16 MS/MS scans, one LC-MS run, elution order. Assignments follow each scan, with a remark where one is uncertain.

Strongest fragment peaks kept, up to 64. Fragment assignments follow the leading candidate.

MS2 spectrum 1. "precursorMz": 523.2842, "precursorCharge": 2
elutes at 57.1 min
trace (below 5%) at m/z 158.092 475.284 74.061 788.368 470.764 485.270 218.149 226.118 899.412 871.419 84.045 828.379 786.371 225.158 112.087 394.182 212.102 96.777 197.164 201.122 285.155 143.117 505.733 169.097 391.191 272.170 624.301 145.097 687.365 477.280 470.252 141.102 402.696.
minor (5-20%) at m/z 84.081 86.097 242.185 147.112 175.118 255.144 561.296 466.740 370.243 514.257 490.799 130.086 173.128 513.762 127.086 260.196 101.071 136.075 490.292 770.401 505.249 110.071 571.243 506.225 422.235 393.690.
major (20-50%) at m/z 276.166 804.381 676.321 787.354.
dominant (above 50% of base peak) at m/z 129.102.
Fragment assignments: 276.166 y2, 804.381 y7, 676.321 y6, 787.354 y7-NH3, 84.081 imm K-NH3, 86.097 imm L/I, 242.185 b2, 175.118 y1, 561.296 y5, 466.740 y8++, 370.243 b3, 101.071 imm Q, 770.401 b7, 393.690 y7-H2O++, 158.092 y1-NH3, 74.061 imm T, 485.270 b4, 84.045 imm Q-NH3, 786.371 y7-H2O, 225.158 b2-NH3, 112.087 imm R-NH3, 394.182 y7-NH3++, 391.191 y3, 402.696 y7++
Putative peptide: LKQN(deam)GLDTR
Probability correct: 0.99
Chemical formula: C43H76N14O16
Mass error: -2.4 ppm
Intensity explained: 49%
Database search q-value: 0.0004

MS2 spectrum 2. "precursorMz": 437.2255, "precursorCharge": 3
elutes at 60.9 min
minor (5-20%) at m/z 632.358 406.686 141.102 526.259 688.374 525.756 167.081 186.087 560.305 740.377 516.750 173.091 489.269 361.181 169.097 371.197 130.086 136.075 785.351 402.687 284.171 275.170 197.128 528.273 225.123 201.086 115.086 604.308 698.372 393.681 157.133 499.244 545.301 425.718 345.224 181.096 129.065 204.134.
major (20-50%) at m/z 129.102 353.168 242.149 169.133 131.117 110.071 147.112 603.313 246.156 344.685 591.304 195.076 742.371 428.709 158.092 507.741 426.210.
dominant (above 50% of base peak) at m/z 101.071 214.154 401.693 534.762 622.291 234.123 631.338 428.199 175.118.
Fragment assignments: 101.071 a1, 214.154 a2, 534.762 y9++, 129.102 y1-H2O, 242.149 b2, 110.071 imm H, 147.112 y1, 591.304 y10++, 426.210 y7-NH3++, 526.259 y9-H2O++ iso1, 525.756 y9-H2O++, 740.377 y6, 130.086 y1-NH3, 136.075 imm Y, 284.171 y2, 499.244 y8++, 129.065 b1
Putative peptide: (cam)-ALAEQHYGVHK
Probability correct: 0.75

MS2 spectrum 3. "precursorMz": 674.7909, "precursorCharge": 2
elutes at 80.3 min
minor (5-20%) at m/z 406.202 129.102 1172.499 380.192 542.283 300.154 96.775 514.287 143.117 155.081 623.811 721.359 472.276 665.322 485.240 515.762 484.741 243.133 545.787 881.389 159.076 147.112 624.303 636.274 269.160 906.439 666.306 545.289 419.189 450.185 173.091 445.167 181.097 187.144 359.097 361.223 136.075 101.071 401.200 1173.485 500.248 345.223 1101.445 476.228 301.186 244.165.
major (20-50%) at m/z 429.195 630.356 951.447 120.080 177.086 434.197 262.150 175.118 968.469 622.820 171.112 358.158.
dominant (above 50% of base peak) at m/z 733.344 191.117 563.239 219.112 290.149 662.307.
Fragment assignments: 177.086 y2, 1172.499 b11, 721.359 b7-H2O, 881.389 b8-H2O, 159.076 y2-H2O, 450.185 y5, 173.091 a2, 1101.445 b10
Putative peptide: EAGRPDLC(cam)SN(deam)ASA
Probability correct: 0.40

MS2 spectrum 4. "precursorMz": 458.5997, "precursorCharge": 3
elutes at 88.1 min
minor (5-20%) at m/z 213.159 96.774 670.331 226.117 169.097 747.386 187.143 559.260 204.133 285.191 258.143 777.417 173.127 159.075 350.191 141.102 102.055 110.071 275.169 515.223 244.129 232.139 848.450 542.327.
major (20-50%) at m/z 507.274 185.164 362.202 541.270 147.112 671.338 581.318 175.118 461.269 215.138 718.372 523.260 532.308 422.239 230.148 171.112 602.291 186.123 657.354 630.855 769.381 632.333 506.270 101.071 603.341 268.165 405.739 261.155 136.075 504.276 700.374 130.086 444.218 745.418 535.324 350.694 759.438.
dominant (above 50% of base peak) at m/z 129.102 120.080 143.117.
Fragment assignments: 129.102 y1-H2O, 120.080 imm F, 185.164 a2, 147.112 y1, 581.318 y10++, 422.239 y3, 630.855 y11++, 101.071 imm Q, 268.165 y4++, 130.086 y1-NH3, 535.324 y4, 213.159 b2, 258.143 y2-NH3, 777.417 y7, 275.169 y2, 848.450 y8
Putative peptide: IVK(cam)QAGGQLFQK
Probability correct: 0.70

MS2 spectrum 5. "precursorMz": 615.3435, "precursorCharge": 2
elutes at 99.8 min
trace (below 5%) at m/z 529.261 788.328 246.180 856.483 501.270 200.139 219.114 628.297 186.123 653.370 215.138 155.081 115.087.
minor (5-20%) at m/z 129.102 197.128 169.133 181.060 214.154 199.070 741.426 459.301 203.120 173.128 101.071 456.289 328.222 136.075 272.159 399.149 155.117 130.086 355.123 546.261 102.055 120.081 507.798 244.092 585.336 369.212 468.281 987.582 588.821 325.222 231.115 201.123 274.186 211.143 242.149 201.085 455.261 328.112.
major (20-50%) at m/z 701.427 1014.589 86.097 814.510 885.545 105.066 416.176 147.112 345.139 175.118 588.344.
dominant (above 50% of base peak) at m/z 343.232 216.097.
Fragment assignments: 216.097 b2, 701.427 y5, 1014.589 y8, 86.097 imm L/I, 814.510 y6, 885.545 y7, 416.176 b4, 345.139 b3, 175.118 y1, 588.344 y4, 199.070 b2-NH3, 459.301 y3, 101.071 imm Q, 399.149 b4-NH3, 102.055 imm E, 507.798 y8++, 274.186 y2, 201.085 EA internal, 328.112 b3-NH3, 529.261 b5
Putative peptide: SQEAILEK(cam)VR
Probability correct: 0.75

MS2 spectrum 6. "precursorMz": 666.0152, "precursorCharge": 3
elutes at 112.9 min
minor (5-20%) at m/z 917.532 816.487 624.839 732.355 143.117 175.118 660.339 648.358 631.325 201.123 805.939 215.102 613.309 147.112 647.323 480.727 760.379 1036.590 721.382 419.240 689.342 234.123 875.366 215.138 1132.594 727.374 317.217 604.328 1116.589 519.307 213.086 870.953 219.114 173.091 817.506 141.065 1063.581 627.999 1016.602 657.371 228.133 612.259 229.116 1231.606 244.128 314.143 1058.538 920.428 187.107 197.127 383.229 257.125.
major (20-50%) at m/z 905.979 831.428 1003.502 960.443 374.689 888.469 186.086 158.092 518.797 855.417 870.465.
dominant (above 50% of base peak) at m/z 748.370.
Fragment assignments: 748.370 y6, 905.979 y15++, 960.443 y8, 374.689 y6++, 186.086 b2, 158.092 a2, 518.797 b9++, 870.465 y14++, 624.839 b11++, 175.118 y1, 660.339 parent-NH3+++, 805.939 y13++, 480.727 y8++, 1036.590 b9, 727.374 b6, 627.999 y16+++, 257.125 b3
Putative peptide: NAAEK(cam)RPVLPDPQFNSR
Probability correct: 0.35

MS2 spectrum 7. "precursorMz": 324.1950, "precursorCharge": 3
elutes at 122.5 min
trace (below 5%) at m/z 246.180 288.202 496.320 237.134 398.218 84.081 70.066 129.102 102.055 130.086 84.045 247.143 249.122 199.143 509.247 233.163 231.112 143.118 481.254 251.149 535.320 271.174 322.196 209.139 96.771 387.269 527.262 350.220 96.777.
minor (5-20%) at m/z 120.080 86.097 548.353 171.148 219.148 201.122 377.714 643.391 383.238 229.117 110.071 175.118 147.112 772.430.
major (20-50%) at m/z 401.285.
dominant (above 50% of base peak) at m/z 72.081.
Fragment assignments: 72.081 imm V, 120.080 imm F, 86.097 imm L/I, 171.148 a2, 201.122 VE-CO internal, 377.714 y6-H2O++, 643.391 y5, 383.238 y3, 229.117 VE internal, 110.071 imm H, 147.112 y1, 772.430 y6, 246.180 y2, 496.320 y4, 237.134 HV internal, 398.218 FLH internal, 84.081 imm K-NH3, 129.102 y1-H2O, 102.055 imm E, 130.086 y1-NH3, 84.045 imm E-H2O, 199.143 b2, 251.149 LH internal, 322.196 y5++, 209.139 HV-CO internal, 527.262 EFLH internal
Putative peptide: VVEFLHVK
Probability correct: 0.99
Chemical formula: C47H75N11O11
Mass error: -1.6 ppm
Intensity explained: 73%
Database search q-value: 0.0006

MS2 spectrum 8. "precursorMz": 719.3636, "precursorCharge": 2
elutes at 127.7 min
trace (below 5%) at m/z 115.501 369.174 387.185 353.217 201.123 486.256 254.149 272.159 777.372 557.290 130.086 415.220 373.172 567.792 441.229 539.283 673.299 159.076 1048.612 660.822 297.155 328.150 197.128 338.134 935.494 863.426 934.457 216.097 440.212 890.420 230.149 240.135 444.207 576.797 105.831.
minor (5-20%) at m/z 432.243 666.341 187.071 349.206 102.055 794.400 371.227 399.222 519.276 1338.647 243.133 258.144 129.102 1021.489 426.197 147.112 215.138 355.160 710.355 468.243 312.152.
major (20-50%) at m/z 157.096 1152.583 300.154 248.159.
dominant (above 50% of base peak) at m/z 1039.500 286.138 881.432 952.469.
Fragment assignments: 1039.500 y10, 286.138 b3, 881.432 y8, 952.469 y9, 157.096 b2, 1152.583 y11, 300.154 GEL internal, 248.159 y2, 432.243 y4, 666.341 y6, 187.071 GE internal, 349.206 y3, 102.055 imm E, 794.400 y7, 371.227 a4, 399.222 b4, 519.276 y5, 1338.647 y13, 243.133 EL internal, 258.144 a3, 129.102 a2, 1021.489 y10-H2O, 147.112 y1, 215.138 EL-CO internal, 710.355 parent-H2O++, 468.243 b5-H2O, 387.185 GELS internal, 201.123 LS internal, 486.256 b5, 254.149 LSA-H2O internal, 272.159 LSA internal, 777.372 y7-NH3, 557.290 b6, 130.086 y1-NH3, 415.220 y4-NH3, 373.172 ST(-h2o)TT internal, 567.792 y11-H2O++, 539.283 b6-H2O, 159.076 SA internal, 660.822 y13-H2O++, 863.426 y8-H2O, 934.457 y9-H2O, 216.097 SQ internal, 230.149 y2-H2O, 576.797 y11++
Putative peptide: VGELSASQFST(-h2o)TTK
Probability correct: 0.80

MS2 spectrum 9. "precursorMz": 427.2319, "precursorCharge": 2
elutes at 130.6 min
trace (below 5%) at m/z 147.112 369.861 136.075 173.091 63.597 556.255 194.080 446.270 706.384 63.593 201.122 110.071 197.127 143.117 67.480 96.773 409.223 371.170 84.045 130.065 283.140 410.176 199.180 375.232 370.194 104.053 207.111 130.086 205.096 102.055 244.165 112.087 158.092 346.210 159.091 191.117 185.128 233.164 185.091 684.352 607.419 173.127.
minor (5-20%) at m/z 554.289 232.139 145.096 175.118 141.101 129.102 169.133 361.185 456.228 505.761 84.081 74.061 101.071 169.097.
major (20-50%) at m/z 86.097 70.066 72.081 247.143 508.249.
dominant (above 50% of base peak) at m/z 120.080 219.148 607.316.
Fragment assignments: 120.080 imm F, 219.148 a2, 607.316 y5, 72.081 imm V, 247.143 b2, 508.249 y4, 232.139 y2, 175.118 y1, 361.185 y3, 706.384 y6, 84.045 imm E-H2O, 102.055 imm E, 112.087 imm R-NH3, 158.092 y1-NH3, 346.210 b3
Putative peptide: FVVFEGR
Probability correct: 0.99
Chemical formula: C41H60N10O10
Mass error: -0.2 ppm
Intensity explained: 57%
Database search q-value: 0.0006

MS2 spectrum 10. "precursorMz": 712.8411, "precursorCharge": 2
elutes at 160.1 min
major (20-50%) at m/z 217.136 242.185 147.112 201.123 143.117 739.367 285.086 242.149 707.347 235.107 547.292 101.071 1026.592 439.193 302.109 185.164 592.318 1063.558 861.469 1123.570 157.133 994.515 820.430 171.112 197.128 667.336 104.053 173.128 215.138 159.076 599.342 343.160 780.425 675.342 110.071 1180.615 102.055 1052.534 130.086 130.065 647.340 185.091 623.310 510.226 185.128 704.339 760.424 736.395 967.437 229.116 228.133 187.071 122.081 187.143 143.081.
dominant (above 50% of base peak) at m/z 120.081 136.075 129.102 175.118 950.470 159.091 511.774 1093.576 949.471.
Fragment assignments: 159.091 imm W, 101.071 imm Q, 439.193 y4, 302.109 b2, 1123.570 b10, 110.071 imm H, 102.055 imm E, 1052.534 y10, 623.310 y6, 510.226 y5, 704.339 parent-NH3++, 736.395 y7
Putative peptide: WDATSQLLAHGPE
Probability correct: 0.90
Chemical formula: C63H93N17O21
Mass error: -3.9 ppm
Intensity explained: 16%
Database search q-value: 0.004

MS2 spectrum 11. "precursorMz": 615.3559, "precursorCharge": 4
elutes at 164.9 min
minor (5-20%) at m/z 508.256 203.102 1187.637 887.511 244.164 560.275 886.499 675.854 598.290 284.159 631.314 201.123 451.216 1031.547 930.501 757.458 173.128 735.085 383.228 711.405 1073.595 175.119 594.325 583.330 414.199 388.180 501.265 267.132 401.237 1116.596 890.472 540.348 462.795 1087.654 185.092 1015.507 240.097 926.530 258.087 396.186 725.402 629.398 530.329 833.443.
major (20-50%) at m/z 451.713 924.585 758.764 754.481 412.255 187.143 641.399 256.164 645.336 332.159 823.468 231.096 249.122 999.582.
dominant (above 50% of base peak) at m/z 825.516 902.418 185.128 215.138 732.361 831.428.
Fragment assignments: 825.516 y8, 185.128 b2, 924.585 y9, 758.764 y22+++, 754.481 y7, 412.255 y4, 641.399 y6, 256.164 b3, 823.468 y15++, 887.511 y16++, 244.164 y2, 735.085 y21+++, 711.405 y20+++, 501.265 b6, 401.237 y11+++, 540.348 y5, 462.795 y9++, 1087.654 y10, 725.402 y13++
Putative peptide: ALAASSAIKPVTFNYVALTKPAPK
Probability correct: 0.99
Chemical formula: C115H188N28O31
Mass error: -2.0 ppm
Intensity explained: 37%
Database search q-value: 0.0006

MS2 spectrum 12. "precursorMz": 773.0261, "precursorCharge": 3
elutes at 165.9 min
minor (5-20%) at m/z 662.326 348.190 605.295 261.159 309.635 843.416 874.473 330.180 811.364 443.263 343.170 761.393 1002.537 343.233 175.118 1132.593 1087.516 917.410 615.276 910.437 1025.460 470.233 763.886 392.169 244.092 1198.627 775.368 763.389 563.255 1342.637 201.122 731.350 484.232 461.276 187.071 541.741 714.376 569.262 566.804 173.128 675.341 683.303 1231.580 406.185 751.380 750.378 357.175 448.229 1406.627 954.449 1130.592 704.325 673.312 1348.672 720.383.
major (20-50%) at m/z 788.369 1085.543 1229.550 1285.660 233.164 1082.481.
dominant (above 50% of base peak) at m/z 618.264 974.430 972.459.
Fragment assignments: 618.264 y5, 974.430 y9, 788.369 y7, 1229.550 b11, 233.164 FL-CO internal, 1082.481 b10, 261.159 FL internal, 309.635 y5++, 811.364 b7, 343.170 b3, 175.118 y1, 1087.516 y10, 917.410 y8, 615.276 b11++, 910.437 b8, 1025.460 b9, 392.169 y3, 244.092 EN internal, 1342.637 b12, 731.350 y6, 187.071 AD internal, 541.741 b10++, 569.262 b5, 683.303 b6, 406.185 b7++, 357.175 y6-H2O++, 1406.627 y13
Putative peptide: RADPENQVDGFLGEGLPEGC(cam)R as its M+1 isotope
Probability correct: 0.99
Chemical formula: C96H150N30O35S
Intensity explained: 52%
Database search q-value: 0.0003

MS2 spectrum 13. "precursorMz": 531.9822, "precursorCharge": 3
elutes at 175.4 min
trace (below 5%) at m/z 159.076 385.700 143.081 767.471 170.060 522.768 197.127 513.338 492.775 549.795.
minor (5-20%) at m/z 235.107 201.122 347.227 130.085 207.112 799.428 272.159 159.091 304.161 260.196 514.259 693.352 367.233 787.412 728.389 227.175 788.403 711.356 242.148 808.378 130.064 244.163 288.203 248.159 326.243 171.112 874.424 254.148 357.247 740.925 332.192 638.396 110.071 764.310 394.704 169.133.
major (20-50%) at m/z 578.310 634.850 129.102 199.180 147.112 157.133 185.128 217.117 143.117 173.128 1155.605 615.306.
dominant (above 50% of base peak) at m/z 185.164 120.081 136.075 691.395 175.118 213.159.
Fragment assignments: 185.164 a2, 120.081 imm F, 136.075 imm Y, 691.395 y12++, 213.159 b2, 578.310 y10++, 634.850 y11++, 129.102 y1-H2O, 199.180 LI-CO internal, 147.112 y1, 157.133 AI-CO internal, 185.128 AI internal, 143.117 IG-CO internal, 1155.605 y10, 615.306 y5, 130.085 y1-NH3, 799.428 y7, 728.389 y6, 227.175 LI internal, 711.356 y6-NH3, 242.148 AIG internal, 248.159 y2, 326.243 b3, 171.112 IG internal, 740.925 y13++, 492.775 y8++, 549.795 y9++
Putative peptide: LVLIGNK(cam)AIGYFTK
Probability correct: 0.90
Chemical formula: C76H124N18O19
Mass error: -2.7 ppm
Intensity explained: 66%
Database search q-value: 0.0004

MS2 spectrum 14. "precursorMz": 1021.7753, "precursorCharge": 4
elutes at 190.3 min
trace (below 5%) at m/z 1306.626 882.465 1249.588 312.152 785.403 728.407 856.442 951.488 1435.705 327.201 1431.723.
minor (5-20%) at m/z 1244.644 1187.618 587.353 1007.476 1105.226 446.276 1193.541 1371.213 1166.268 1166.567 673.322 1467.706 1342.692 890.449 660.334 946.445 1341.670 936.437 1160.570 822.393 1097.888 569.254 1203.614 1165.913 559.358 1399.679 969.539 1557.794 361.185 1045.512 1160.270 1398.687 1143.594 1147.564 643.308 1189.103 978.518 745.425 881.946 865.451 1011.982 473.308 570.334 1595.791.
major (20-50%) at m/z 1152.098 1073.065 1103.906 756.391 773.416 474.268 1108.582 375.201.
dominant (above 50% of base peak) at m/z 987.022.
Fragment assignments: 756.391 b7-NH3, 773.416 b7, 474.268 b4, 375.201 b3, 587.353 b5, 446.276 a4, 1341.670 b12, 569.254 PVDEQ internal, 559.358 a5, 1399.679 b27-NH3++, 969.539 b9, 361.185 FNV internal, 1398.687 b13, 1147.564 y32+++, 745.425 a7, 473.308 y4, 570.334 b5-NH3, 312.152 PVD internal, 327.201 NVL internal
Putative peptide: IFNVLGEPVDEQGPVNASATAP(ox)IHRDAPNLTELETKPK
Probability correct: 0.10
Next best: IFNVLGEPVDEQGPVNASATAPIHRDAP(ox)NLTELETKPK - 0.10; IFNVLGEPVDEQGPVNASATAPIH(ox)RDAPNLTELETKPK - 0.05
Same sequence; the site is what is uncertain.

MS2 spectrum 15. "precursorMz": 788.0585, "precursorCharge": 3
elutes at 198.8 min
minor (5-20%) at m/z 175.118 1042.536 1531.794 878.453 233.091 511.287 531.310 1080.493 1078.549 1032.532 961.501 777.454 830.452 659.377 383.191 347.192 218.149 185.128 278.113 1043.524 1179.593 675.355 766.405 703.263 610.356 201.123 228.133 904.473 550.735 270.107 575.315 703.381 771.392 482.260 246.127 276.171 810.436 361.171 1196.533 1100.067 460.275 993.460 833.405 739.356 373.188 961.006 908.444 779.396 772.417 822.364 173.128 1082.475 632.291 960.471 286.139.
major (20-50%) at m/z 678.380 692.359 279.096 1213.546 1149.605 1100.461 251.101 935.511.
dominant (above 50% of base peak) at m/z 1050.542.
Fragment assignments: 1050.542 y10, 678.380 y6, 279.096 b2, 1213.546 b10, 1149.605 y11, 1100.461 b9, 251.101 a2, 935.511 y9, 1042.536 y19++, 1531.794 y15, 531.310 y5, 1032.532 y10-H2O, 961.501 y18++ iso1, 777.454 y7, 830.452 y16++, 383.191 PGDI internal, 347.192 y3, 218.149 y2, 185.128 AL internal, 278.113 YN internal, 766.405 y15++, 703.263 b5, 201.123 y2-NH3, 550.735 b9++, 270.107 PGD internal, 575.315 y11++, 482.260 PGDIV internal, 276.171 FK internal, 1196.533 b10-NH3, 1100.067 y20++, 460.275 y4, 961.006 y18++, 1082.475 b9-H2O, 286.139 GDI internal
Putative peptide: YDYNFKPGDIVN(deam)GTVFALEAK
Probability correct: 0.99
Chemical formula: C110H160N24O34
Mass error: +0.3 ppm
Intensity explained: 64%
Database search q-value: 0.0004

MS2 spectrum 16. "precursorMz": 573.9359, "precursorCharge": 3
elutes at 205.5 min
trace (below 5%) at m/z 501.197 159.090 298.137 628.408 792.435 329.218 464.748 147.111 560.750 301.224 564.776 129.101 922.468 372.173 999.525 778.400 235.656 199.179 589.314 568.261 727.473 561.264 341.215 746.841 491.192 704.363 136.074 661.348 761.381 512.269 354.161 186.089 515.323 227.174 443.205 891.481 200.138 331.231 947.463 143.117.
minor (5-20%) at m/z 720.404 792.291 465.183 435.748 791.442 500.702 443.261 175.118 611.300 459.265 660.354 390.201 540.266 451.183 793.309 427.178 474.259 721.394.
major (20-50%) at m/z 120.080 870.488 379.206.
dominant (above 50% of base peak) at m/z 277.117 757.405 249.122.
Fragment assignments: 120.080 imm F, 720.404 y6, 792.291 b6, 465.183 b7++, 791.442 y7, 500.702 b8++, 175.118 y1, 474.259 y4, 159.090 imm W, 464.748 y8++, 568.261 parent-NH3+++, 491.192 b4
Putative peptide: M(ox)VFD(-h2o)WDHAFVLGER
Probability correct: 0.20
Next best: M(ox)VFDWD(-h2o)HAFVLGER - 0.10
Same sequence; the site is what is uncertain.

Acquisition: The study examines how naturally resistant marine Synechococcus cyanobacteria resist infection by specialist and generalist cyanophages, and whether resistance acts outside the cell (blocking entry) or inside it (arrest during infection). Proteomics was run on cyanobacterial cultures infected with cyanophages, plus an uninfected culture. Conditions of this sample: organism: Synechococcus; treatment: cyanophage infection. Proteins were proteolysed with trypsin. Fragment spectra were generated by HCD and measured on Q Exactive.